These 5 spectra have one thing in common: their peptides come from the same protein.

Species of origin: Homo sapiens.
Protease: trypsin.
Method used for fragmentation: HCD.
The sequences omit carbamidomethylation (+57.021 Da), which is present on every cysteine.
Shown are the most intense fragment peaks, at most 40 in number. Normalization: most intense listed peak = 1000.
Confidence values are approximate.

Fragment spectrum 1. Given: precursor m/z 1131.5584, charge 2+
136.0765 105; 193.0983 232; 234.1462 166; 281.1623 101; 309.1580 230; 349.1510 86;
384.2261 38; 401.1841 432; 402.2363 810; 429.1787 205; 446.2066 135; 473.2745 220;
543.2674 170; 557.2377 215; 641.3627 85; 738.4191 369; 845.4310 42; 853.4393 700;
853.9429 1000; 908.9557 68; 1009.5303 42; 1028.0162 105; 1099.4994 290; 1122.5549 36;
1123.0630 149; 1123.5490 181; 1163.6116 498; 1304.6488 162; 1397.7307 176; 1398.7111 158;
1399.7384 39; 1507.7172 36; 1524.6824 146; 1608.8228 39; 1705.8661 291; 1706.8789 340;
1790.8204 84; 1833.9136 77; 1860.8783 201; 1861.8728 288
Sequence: [-17.0265]-QPGYQPPNPHPGPSSPPAAPASK [99%]
Annotated peaks:
136.0765 105 (immonium Y); 193.0983 232 (unassigned); 234.1462 166 (y2); 281.1623 101 (unassigned); 309.1580 230 (int(PPN)); 349.1510 86 (int(GYQ));
384.2261 38 (y4-H2O); 401.1841 432 (a4); 402.2363 810 (y4); 429.1787 205 (b4); 446.2066 135 (int(PGYQ)); 473.2745 220 (y5);
543.2674 170 (int(PPNPH)); 557.2377 215 (b5); 641.3627 85 (y7); 738.4191 369 (y8); 845.4310 42 (unassigned); 853.4393 700 (y18^2);
853.9429 1000 (y18^2 13C); 908.9557 68 (y19-NH3^2); 1009.5303 42 (y11); 1028.0162 105 (unassigned); 1099.4994 290 (b10); 1122.5549 36 (parent-H2O^2);
1123.0630 149 (unassigned); 1123.5490 181 (unassigned); 1163.6116 498 (y13); 1304.6488 162 (unassigned); 1397.7307 176 (y15); 1398.7111 158 (unassigned);
1399.7384 39 (unassigned); 1507.7172 36 (unassigned); 1524.6824 146 (b15); 1608.8228 39 (y17); 1705.8661 291 (y18); 1706.8789 340 (y18 13C);
1790.8204 84 (unassigned); 1833.9136 77 (y19); 1860.8783 201 (b19); 1861.8728 288 (b19 13C)

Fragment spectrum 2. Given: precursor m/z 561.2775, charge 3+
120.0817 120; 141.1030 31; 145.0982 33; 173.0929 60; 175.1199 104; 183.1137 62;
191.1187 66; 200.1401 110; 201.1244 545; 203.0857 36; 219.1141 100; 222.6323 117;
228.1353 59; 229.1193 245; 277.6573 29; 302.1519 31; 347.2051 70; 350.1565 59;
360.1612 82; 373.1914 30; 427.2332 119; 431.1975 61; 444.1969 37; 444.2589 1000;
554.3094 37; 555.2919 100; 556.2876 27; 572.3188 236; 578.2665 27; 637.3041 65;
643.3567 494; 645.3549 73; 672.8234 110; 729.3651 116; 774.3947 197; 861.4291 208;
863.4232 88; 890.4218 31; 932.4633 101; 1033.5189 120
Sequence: N[+0.9840]LMAFATASMAQPATR [99%]
Annotated peaks:
120.0817 120 (immonium F); 141.1030 31 (unassigned); 145.0982 33 (int(AT-CO)); 173.0929 60 (int(AT)); 175.1199 104 (y1); 183.1137 62 (unassigned);
191.1187 66 (int(AF-CO)); 200.1401 110 (unassigned); 201.1244 545 (a2); 203.0857 36 (int(MA)); 219.1141 100 (int(AF)); 222.6323 117 (y4^2);
228.1353 59 (unassigned); 229.1193 245 (b2); 277.6573 29 (y5-H2O^2); 302.1519 31 (unassigned); 347.2051 70 (y3); 350.1565 59 (int(MAF));
360.1612 82 (b3); 373.1914 30 (unassigned); 427.2332 119 (y4-NH3); 431.1975 61 (b4); 444.1969 37 (unassigned); 444.2589 1000 (y4);
554.3094 37 (y5-H2O); 555.2919 100 (y5-NH3); 556.2876 27 (unassigned); 572.3188 236 (y5); 578.2665 27 (b5); 637.3041 65 (unassigned);
643.3567 494 (y6); 645.3549 73 (unassigned); 672.8234 110 (unassigned); 729.3651 116 (unassigned); 774.3947 197 (y7); 861.4291 208 (y8);
863.4232 88 (unassigned); 890.4218 31 (unassigned); 932.4633 101 (y9); 1033.5189 120 (y10)

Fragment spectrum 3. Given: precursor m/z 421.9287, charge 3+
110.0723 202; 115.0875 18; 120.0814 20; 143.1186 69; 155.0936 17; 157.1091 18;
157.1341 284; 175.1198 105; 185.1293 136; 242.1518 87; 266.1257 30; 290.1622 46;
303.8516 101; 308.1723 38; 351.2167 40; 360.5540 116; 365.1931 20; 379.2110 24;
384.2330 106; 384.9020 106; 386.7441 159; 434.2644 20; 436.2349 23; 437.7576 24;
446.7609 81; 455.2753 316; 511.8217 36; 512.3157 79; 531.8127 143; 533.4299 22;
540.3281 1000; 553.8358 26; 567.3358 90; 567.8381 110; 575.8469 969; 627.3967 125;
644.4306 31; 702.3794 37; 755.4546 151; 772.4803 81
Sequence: LAGLHQVTRLR [99%]
Annotated peaks:
110.0723 202 (immonium H); 115.0875 18 (unassigned); 120.0814 20 (unassigned); 143.1186 69 (unassigned); 155.0936 17 (unassigned); 157.1091 18 (y1-H2O);
157.1341 284 (a2); 175.1198 105 (y1); 185.1293 136 (b2); 242.1518 87 (b3); 266.1257 30 (int(HQ)); 290.1622 46 (unassigned);
303.8516 101 (unassigned); 308.1723 38 (int(GLH)); 351.2167 40 (unassigned); 360.5540 116 (y9^3); 365.1931 20 (int(HQV)); 379.2110 24 (int(LHQ));
384.2330 106 (y10^3); 384.9020 106 (unassigned); 386.7441 159 (y6^2); 434.2644 20 (unassigned); 436.2349 23 (int(GLHQ)); 437.7576 24 (unassigned);
446.7609 81 (y7-NH3^2); 455.2753 316 (y7^2); 511.8217 36 (y8^2); 512.3157 79 (unassigned); 531.8127 143 (y9-NH3^2); 533.4299 22 (unassigned);
540.3281 1000 (y9^2); 553.8358 26 (unassigned); 567.3358 90 (y10-NH3^2); 567.8381 110 (y10-NH3^2 13C); 575.8469 969 (y10^2); 627.3967 125 (y5-NH3);
644.4306 31 (y5); 702.3794 37 (unassigned); 755.4546 151 (y6-NH3); 772.4803 81 (y6)

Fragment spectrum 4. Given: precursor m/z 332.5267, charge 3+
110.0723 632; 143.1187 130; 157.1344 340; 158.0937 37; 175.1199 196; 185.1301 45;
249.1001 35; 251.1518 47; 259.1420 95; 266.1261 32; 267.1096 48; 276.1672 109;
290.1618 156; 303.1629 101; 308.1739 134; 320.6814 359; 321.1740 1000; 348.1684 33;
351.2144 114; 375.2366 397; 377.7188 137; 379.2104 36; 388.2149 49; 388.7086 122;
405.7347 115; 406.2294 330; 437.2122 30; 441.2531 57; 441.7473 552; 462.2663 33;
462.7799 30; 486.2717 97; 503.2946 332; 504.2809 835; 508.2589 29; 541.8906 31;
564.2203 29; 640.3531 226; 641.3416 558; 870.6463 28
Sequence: LAGLHQ[+0.9840]VTR [99%]
Annotated peaks:
110.0723 632 (immonium H); 143.1187 130 (unassigned); 157.1344 340 (a2); 158.0937 37 (y1-NH3); 175.1199 196 (y1); 185.1301 45 (b2);
249.1001 35 (unassigned); 251.1518 47 (int(LH)); 259.1420 95 (y2-NH3); 266.1261 32 (unassigned); 267.1096 48 (int(HQ[+0.9840])); 276.1672 109 (y2);
290.1618 156 (unassigned); 303.1629 101 (unassigned); 308.1739 134 (int(GLH)); 320.6814 359 (unassigned); 321.1740 1000 (y5^2); 348.1684 33 (unassigned);
351.2144 114 (unassigned); 375.2366 397 (y3); 377.7188 137 (y6^2); 379.2104 36 (int(AGLH)); 388.2149 49 (unassigned); 388.7086 122 (unassigned);
405.7347 115 (unassigned); 406.2294 330 (y7^2); 437.2122 30 (unassigned); 441.2531 57 (unassigned); 441.7473 552 (y8^2); 462.2663 33 (unassigned);
462.7799 30 (unassigned); 486.2717 97 (y4-H2O); 503.2946 332 (unassigned); 504.2809 835 (y4); 508.2589 29 (unassigned); 541.8906 31 (unassigned);
564.2203 29 (unassigned); 640.3531 226 (unassigned); 641.3416 558 (y5); 870.6463 28 (unassigned)

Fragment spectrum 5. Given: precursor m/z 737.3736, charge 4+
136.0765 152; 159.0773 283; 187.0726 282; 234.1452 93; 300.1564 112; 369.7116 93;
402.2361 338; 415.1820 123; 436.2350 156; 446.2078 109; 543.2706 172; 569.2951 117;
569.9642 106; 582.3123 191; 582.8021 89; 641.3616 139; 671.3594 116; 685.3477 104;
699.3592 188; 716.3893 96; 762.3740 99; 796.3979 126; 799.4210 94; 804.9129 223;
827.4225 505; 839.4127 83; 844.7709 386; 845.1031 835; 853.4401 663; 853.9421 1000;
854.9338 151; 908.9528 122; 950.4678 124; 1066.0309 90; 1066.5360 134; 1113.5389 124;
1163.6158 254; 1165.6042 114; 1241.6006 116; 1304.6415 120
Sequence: DALDPRQPGYQPPNPHPGPSSPPAAPASK [99%]
Annotated peaks:
136.0765 152 (immonium Y); 159.0773 283 (a2); 187.0726 282 (b2); 234.1452 93 (y2); 300.1564 112 (b3); 369.7116 93 (y8^2);
402.2361 338 (y4); 415.1820 123 (b4); 436.2350 156 (unassigned); 446.2078 109 (int(QPGY)); 543.2706 172 (int(PPNPH)); 569.2951 117 (y18^3);
569.9642 106 (unassigned); 582.3123 191 (y13^2); 582.8021 89 (unassigned); 641.3616 139 (y7); 671.3594 116 (unassigned); 685.3477 104 (y21^3);
699.3592 188 (y15^2); 716.3893 96 (unassigned); 762.3740 99 (unassigned); 796.3979 126 (b7); 799.4210 94 (unassigned); 804.9129 223 (y17^2);
827.4225 505 (unassigned); 839.4127 83 (unassigned); 844.7709 386 (y25^3); 845.1031 835 (y25^3 13C); 853.4401 663 (y18^2); 853.9421 1000 (y18^2 13C);
854.9338 151 (unassigned); 908.9528 122 (y19-NH3^2); 950.4678 124 (b9); 1066.0309 90 (unassigned); 1066.5360 134 (y12); 1113.5389 124 (b10);
1163.6158 254 (y13); 1165.6042 114 (unassigned); 1241.6006 116 (b11); 1304.6415 120 (unassigned)

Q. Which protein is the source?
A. Ribonuclease P protein subunit p25 (RPP25, Q9BUL9).

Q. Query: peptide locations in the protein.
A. NLMAFATASMAQPATR (48-63), LAGLHQVTR (88-96), LAGLHQVTRLR (88-98), DALDPRQPGYQPPNPHPGPSSPPAAPASK (142-170), QPGYQPPNPHPGPSSPPAAPASK (148-170).

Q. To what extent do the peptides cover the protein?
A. Coverage by residue: 56 of 199 (28%).